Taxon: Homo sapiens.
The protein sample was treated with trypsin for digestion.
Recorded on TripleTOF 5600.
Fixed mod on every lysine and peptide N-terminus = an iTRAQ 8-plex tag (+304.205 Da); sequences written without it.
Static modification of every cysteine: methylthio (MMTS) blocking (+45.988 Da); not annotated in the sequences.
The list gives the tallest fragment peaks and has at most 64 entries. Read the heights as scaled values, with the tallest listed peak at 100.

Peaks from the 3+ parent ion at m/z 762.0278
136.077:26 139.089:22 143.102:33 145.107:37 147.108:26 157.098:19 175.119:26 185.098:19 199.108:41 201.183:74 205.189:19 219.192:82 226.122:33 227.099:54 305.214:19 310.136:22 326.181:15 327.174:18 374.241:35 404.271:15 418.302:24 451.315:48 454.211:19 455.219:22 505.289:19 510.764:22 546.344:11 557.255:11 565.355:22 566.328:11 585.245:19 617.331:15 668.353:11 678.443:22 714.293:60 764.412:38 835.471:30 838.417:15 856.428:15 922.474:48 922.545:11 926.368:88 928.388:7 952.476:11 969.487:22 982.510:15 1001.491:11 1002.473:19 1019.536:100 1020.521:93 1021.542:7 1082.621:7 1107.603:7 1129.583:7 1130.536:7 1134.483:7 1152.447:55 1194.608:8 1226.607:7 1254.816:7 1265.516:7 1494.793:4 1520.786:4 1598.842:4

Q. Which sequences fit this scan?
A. CMEPDPEIPSAFNSLQR [confident]

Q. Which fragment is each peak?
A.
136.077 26 n/a
139.089 22 n/a
143.102 33 n/a
145.107 37 n/a
147.108 26 n/a
157.098 19 n/a
175.119 26 y1
185.098 19 n/a
199.108 41 n/a
201.183 74 n/a
205.189 19 n/a
219.192 82 n/a
226.122 33 n/a
227.099 54 n/a
305.214 19 cleaved tag
310.136 22 n/a
326.181 15 n/a
327.174 18 n/a
374.241 35 n/a
404.271 15 n/a
418.302 24 n/a
451.315 48 n/a
454.211 19 b1
455.219 22 n/a
505.289 19 n/a
510.764 22 n/a
546.344 11 n/a
557.255 11 a2
565.355 22 n/a
566.328 11 n/a
585.245 19 b2
617.331 15 y5
668.353 11 n/a
678.443 22 n/a
714.293 60 b3
764.412 38 y6
835.471 30 n/a
838.417 15 n/a
856.428 15 n/a
922.474 48 y8
922.545 11 n/a
926.368 88 b5
928.388 7 n/a
952.476 11 n/a
969.487 22 n/a
982.510 15 n/a
1001.491 11 n/a
1002.473 19 n/a
1019.536 100 y9
1020.521 93 n/a
1021.542 7 n/a
1082.621 7 n/a
1107.603 7 n/a
1129.583 7 n/a
1130.536 7 n/a
1134.483 7 n/a
1152.447 55 b7
1194.608 8 n/a
1226.607 7 n/a
1254.816 7 n/a
1265.516 7 n/a
1494.793 4 n/a
1520.786 4 n/a
1598.842 4 n/a

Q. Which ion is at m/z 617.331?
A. You are looking at y5 at m/z 617.331, which corresponds to the last 5 residues (NSLQR), charge 1+.

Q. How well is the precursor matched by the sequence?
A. The expected m/z is 762.0286, making the error -1.1 ppm.

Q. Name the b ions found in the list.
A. b1, b2, b3, b5 and b7.

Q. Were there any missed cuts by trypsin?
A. The peptide contains none.